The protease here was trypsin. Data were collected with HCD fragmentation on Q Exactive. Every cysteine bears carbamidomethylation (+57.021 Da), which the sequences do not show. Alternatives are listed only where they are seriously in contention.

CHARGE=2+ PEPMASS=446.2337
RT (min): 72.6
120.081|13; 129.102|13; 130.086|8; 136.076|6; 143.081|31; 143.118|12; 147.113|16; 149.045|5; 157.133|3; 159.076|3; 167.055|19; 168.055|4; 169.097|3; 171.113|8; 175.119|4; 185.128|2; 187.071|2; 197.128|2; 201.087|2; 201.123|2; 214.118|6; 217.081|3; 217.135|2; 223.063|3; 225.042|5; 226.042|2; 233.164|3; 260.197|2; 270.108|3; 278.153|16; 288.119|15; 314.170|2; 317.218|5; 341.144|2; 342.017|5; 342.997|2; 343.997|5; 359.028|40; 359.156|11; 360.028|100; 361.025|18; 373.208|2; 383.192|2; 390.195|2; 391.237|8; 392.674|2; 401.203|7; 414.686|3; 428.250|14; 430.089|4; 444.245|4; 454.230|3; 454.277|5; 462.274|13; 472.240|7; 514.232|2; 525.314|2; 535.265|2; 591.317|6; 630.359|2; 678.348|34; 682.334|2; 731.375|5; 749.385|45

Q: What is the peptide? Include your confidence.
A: (+43.01)-VASEALMK (fairly high)

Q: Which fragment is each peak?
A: 147.113 (y1), 278.153 (y2), 391.237 (y3), 462.274 (y4), 591.317 (y5), 678.348 (y6), 749.385 (y7), 143.081 (b1), 214.118 (b2), 129.102 (y1-H2O), 130.086 (y1-NH3), 731.375 (y7-H2O), 270.108 (int. ASE-H2O), 288.119 (int. ASE), 314.170 (int. EAL), 359.156 (int. ASEA), 401.203 (int. SEAL)

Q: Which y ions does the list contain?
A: y1, y2, y3, y4, y5, y6 and y7.

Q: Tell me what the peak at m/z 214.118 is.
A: It is b2 at m/z 214.118: the first 2 residues (VA), charge 1+.

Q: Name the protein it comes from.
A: Periostin (POSTN, Q15063), residues 295 to 302.